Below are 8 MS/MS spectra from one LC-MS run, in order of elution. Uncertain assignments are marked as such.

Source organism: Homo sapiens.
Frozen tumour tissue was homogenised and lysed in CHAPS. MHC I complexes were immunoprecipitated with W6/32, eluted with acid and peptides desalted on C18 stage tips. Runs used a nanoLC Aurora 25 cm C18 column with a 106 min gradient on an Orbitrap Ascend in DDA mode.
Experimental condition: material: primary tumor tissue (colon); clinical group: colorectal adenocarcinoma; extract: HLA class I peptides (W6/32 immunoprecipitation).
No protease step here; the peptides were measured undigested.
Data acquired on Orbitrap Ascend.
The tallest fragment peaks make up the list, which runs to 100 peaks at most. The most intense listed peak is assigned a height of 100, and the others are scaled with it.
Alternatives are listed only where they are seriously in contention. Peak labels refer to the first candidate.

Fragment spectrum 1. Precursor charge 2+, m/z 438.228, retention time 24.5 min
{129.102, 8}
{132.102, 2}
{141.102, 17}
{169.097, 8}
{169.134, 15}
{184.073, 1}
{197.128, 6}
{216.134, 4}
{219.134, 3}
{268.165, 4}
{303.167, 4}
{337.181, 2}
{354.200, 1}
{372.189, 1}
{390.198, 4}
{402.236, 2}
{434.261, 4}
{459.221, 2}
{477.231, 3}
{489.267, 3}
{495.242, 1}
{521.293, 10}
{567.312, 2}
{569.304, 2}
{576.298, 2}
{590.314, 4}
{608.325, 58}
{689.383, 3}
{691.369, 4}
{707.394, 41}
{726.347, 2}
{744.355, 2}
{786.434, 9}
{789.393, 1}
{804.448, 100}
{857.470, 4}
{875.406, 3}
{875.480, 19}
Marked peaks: none made
Candidates: no confident match
Some peaks fit a peptide that may have been co-isolated: APVSSKSSL/2 at m/z 438.25, with y1 132.102, b2 169.097, y2 219.134, b3 268.165, y4 434.261, y5 521.293, y6 608.325, y7 707.394, y8 804.448

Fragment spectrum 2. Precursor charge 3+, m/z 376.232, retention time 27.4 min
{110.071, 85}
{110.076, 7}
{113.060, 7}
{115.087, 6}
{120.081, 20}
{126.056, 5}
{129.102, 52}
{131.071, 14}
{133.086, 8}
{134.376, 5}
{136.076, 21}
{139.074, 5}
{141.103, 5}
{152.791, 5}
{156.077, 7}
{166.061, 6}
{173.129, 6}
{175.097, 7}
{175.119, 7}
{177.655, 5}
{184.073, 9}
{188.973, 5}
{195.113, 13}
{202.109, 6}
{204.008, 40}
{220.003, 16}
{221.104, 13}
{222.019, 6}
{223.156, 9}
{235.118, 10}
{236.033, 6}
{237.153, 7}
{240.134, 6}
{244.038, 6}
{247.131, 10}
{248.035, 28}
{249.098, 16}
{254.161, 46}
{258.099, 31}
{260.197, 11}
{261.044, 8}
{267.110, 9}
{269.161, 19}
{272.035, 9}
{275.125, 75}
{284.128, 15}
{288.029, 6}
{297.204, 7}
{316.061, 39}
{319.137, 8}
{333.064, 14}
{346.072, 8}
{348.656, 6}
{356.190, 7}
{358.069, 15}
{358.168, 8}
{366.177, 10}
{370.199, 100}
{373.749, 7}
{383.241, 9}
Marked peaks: none made
Candidates: unknown

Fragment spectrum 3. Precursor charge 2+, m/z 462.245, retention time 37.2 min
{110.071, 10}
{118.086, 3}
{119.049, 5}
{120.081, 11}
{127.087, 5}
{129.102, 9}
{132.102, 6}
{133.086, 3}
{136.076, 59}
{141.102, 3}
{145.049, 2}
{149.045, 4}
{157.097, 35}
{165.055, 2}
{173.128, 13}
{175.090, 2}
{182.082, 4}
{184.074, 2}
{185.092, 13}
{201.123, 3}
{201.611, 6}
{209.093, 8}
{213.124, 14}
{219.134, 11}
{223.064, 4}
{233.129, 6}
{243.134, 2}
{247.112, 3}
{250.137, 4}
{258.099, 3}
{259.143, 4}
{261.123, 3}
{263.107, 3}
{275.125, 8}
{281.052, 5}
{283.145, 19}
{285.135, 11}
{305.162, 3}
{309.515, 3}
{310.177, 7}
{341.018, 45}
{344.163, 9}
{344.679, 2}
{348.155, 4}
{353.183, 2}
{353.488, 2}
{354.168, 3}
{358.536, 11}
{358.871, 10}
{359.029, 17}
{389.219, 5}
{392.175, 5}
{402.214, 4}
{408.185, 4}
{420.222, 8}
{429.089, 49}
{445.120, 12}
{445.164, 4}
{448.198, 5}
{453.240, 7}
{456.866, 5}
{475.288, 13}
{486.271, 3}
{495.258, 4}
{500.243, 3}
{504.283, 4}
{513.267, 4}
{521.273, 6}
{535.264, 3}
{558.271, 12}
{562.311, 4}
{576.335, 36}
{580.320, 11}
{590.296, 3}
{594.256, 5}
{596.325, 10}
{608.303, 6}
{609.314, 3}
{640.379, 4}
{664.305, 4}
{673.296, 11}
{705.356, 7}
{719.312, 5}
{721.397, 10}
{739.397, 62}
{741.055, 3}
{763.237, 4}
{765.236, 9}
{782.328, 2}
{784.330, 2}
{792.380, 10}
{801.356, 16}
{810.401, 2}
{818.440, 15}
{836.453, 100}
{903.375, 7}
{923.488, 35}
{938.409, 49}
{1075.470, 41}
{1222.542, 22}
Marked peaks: [(132.102, "y1 +L"), (219.134, "y2 +S"), (475.288, "y5 +KGA"), (576.335, "y6 +T"), (739.397, "y7 +Y"), (836.453, "y8 +P"), (185.092, "b2 +SP"), (348.155, "b3 +Y"), (705.356, "b7"), (353.183, "b7^2"), (792.380, "b8 +S"), (201.123, "y2-18"), (721.397, "y7-18"), (818.440, "y8-18"), (157.097, "a2"), (453.240, "prec-18^2"), (923.488, "prec"), (136.076, "imm(Y)")]
Candidates:
* SPYTKGASL (probable, 95%)
Likely co-fragmented peptide: YFHHQDGYRY/3 at m/z 462.54, with y1 182.082, b3 448.198, y4 558.271, y5 673.296, y6 801.356, y7 938.409, y8 1075.470, y9 1222.542

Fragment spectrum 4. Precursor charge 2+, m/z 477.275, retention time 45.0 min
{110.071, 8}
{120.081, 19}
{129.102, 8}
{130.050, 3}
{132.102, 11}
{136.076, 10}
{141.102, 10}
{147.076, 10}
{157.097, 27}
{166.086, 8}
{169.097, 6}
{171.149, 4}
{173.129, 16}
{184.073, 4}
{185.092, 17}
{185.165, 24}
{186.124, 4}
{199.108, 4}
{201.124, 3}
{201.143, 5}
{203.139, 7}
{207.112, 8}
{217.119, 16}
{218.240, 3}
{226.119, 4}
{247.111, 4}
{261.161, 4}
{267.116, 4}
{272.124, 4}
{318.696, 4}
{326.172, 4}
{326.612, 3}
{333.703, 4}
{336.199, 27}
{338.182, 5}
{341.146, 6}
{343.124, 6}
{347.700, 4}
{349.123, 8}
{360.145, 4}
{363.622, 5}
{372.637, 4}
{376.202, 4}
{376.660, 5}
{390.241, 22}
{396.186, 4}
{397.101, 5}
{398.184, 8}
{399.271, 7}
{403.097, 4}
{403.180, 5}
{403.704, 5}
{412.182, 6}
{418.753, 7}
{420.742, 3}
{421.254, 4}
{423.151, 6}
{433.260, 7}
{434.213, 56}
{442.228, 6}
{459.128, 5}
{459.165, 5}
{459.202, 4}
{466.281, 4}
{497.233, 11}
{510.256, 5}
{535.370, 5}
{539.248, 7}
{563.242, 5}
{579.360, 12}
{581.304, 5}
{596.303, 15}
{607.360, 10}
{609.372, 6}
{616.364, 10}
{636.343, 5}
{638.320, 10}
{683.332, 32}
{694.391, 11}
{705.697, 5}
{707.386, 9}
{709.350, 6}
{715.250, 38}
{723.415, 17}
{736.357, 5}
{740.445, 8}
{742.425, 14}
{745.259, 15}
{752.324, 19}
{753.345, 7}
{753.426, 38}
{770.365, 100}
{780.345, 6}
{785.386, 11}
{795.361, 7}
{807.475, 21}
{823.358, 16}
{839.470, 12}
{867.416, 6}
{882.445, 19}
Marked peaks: [(147.076, "y2 +GA"), (616.364, "y6"), (753.426, "y7 +H"), (201.124, "b2 +SL"), (338.182, "b3 +H"), (466.281, "b4 +K"), (581.304, "b5 +D"), (694.391, "b6 +L"), (347.700, "b6^2"), (807.475, "b7 +L"), (173.129, "a2"), (110.071, "imm(H)")]
Candidates:
* SLHKDLLGA (favoured, 80%)
Likely co-fragmented peptide: APFVSKSSM/2 at m/z 477.24, with b2 169.097, y5 539.248, y6 638.320, y7 785.386, y8 882.445

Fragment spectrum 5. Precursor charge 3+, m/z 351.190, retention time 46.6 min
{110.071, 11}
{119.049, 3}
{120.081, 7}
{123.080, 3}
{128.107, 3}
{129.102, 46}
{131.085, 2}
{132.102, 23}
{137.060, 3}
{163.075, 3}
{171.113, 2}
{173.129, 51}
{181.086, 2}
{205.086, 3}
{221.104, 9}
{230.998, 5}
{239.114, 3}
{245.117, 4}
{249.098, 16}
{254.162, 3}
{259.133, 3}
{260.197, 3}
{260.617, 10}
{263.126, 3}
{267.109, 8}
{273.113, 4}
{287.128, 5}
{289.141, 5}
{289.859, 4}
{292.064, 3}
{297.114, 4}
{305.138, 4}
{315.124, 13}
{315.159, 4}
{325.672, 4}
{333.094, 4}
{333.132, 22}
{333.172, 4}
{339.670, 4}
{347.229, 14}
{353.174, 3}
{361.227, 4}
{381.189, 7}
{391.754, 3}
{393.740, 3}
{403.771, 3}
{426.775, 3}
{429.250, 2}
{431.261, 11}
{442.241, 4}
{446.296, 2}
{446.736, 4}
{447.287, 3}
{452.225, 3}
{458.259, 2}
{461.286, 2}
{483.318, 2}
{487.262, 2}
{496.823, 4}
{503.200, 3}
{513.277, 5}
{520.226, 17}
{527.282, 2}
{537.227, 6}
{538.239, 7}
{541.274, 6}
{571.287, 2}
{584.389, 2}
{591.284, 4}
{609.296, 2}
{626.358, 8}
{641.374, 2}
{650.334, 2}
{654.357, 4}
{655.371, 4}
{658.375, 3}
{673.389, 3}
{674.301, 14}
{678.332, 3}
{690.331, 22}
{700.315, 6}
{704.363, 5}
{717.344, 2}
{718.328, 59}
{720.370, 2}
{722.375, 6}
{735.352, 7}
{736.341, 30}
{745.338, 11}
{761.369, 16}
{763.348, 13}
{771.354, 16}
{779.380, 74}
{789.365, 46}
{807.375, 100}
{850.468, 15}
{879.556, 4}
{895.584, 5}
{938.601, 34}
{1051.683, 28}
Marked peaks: none made
Candidates: unassigned

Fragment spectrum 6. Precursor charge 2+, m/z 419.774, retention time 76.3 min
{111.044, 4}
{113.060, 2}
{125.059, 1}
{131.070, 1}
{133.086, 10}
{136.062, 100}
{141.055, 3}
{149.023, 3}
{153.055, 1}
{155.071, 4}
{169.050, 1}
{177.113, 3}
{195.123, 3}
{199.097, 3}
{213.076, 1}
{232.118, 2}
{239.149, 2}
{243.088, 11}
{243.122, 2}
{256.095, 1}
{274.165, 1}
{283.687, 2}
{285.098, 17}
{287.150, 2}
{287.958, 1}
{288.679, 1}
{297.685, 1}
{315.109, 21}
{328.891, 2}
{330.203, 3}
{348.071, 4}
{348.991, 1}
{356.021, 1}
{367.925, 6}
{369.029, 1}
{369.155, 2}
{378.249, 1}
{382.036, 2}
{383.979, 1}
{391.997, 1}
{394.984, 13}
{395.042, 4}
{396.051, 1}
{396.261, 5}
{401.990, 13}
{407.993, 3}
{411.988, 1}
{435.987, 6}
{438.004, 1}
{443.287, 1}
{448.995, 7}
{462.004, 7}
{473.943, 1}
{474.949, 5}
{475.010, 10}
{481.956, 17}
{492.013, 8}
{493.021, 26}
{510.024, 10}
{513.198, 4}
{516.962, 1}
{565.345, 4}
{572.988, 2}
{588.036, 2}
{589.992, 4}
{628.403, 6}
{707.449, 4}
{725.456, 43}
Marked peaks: [(330.203, "y3 +PTL"), (443.287, "y4 +L"), (628.403, "y6 +GK"), (725.456, "y7 +P"), (396.261, "b4"), (707.449, "b7 +LPT"), (378.249, "b4-18")]
Candidates:
* LPGKLPTL (favoured, 80%)

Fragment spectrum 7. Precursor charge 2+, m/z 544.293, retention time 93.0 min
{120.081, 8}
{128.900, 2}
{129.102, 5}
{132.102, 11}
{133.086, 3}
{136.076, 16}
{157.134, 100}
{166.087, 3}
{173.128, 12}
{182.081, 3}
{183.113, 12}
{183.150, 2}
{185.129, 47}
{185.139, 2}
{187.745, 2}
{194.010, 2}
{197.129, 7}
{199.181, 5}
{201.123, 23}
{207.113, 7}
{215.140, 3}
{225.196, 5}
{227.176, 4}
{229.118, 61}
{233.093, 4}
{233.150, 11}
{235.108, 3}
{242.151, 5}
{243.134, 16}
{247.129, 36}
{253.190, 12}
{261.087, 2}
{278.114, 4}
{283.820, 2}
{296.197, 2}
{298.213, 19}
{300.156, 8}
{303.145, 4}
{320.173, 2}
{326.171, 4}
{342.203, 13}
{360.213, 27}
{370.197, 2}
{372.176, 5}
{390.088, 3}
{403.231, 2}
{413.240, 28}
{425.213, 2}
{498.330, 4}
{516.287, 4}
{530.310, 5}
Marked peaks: none made
Candidates: no reliable match

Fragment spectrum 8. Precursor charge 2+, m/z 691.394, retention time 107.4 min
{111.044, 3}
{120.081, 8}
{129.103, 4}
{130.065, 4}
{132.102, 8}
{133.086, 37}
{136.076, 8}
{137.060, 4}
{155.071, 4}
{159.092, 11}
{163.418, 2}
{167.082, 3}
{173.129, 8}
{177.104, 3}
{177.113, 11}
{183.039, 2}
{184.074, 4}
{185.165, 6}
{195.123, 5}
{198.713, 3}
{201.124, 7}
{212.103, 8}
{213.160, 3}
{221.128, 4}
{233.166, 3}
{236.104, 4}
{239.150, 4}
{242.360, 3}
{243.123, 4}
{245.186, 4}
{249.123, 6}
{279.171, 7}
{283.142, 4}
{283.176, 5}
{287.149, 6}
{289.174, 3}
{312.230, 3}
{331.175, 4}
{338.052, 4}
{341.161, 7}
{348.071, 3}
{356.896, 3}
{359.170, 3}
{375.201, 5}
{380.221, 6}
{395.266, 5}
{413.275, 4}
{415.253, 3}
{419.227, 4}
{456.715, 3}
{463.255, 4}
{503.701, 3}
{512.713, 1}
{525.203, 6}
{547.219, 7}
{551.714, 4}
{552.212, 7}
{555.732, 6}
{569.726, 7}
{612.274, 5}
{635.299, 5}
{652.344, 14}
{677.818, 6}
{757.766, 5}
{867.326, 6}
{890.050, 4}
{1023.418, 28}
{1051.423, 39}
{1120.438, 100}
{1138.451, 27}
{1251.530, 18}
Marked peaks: none made
Candidates: no peptide assigned